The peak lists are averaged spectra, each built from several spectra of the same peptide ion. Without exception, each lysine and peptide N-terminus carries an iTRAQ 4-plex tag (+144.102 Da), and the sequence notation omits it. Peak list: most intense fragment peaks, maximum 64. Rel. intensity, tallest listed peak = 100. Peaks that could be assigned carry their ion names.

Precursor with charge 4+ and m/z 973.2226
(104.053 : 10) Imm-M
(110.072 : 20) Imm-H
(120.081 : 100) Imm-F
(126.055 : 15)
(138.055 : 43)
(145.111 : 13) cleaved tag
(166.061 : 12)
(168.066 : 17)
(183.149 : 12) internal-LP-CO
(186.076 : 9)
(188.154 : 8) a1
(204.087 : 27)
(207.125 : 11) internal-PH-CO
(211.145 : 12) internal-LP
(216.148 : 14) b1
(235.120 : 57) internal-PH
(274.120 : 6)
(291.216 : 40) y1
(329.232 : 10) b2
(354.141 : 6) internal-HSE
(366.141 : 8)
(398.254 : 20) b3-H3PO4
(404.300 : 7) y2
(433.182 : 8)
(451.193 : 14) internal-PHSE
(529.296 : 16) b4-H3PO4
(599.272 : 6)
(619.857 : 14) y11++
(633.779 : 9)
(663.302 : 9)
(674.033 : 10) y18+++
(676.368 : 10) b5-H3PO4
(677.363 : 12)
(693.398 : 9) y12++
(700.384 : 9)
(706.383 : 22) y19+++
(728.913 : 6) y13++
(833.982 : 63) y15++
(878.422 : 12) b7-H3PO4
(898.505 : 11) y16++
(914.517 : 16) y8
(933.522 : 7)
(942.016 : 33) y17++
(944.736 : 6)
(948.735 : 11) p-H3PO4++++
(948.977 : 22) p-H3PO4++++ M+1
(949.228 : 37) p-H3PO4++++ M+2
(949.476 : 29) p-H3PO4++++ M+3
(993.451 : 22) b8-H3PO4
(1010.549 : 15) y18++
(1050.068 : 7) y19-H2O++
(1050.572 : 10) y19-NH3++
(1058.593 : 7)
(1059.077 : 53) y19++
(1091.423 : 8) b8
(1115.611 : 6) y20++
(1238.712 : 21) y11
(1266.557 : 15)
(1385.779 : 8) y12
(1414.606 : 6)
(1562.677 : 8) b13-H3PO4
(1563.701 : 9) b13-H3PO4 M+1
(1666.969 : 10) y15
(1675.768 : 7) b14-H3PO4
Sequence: ALS[Phospho]MFSDDFGSFMLPHSEPLAFPARPGGQGNIK (0.98)
PTMs: phosphorylation on S3
Monoisotopic mass: 3888.8612 Da
Share of listed intensity explained: 79%
Stretches of unproven order: S3-D8, F9-M13, P19-L20, P23-R25, P26-N31

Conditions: Derived from Mus musculus. Spectra were acquired by HCD fragmentation.